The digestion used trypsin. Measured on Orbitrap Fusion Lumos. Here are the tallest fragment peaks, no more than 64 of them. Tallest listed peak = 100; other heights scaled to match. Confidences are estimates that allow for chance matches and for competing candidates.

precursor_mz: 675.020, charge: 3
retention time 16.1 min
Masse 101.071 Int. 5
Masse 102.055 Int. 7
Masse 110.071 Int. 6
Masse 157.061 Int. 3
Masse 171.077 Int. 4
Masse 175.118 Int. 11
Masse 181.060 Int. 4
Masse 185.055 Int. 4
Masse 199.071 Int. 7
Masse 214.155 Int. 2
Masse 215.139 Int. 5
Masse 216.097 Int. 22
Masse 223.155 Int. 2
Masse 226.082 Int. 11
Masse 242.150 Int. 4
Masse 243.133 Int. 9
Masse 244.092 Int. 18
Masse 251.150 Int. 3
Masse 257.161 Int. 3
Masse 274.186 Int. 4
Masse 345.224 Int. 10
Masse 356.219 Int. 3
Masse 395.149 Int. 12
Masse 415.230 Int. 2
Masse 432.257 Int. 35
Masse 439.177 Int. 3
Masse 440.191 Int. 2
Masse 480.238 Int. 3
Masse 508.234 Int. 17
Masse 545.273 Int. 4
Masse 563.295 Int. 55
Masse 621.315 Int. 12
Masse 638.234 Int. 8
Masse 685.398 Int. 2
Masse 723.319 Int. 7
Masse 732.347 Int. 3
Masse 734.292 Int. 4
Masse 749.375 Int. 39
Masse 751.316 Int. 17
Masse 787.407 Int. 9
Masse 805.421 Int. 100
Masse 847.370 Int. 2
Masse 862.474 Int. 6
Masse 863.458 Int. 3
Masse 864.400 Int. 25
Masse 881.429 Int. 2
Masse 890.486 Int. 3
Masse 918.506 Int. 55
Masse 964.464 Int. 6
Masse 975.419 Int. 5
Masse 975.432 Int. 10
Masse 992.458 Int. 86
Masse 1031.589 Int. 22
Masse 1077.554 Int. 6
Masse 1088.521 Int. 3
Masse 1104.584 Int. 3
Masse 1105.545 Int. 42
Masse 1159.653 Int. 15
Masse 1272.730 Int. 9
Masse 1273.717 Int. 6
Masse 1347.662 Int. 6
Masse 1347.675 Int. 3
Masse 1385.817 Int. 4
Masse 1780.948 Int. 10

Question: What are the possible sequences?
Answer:
1. NEPC(cam)HIIQILEIMSAVR 99%

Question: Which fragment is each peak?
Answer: Imm-Q at 101.071; Imm-E at 102.055; Imm-H at 110.071; y1 at 175.118; internal IQ-CO at 214.155; internal LE-CO at 215.139; a2 at 216.097; internal HI-CO at 223.155; b2-H2O at 226.082; internal IQ at 242.150; internal LE at 243.133; b2 at 244.092; internal HI at 251.150; y2-NH3 at 257.161; y2 at 274.186; y3 at 345.224; internal ILE at 356.219; internal PC(cam)H at 395.149; y4-NH3 at 415.230; y4 at 432.257; internal PC(cam)HI at 508.234; y5 at 563.295; internal PC(cam)HII at 621.315; b5 at 638.234; a6 at 723.319; b6-NH3 at 734.292; internal PC(cam)HIIQ at 749.375; b6 at 751.316; y7-H2O at 787.407; y7 at 805.421; b7-NH3 at 847.370; b7 at 864.400; y15²⁺ at 890.486; y8 at 918.506; a8 at 964.464; b8-NH3 at 975.432; b8 at 992.458; y9 at 1031.589; a9 at 1077.554; b9-NH3 at 1088.521; b9 at 1105.545; y10 at 1159.653; y11 at 1272.730; b11 at 1347.675; y12 at 1385.817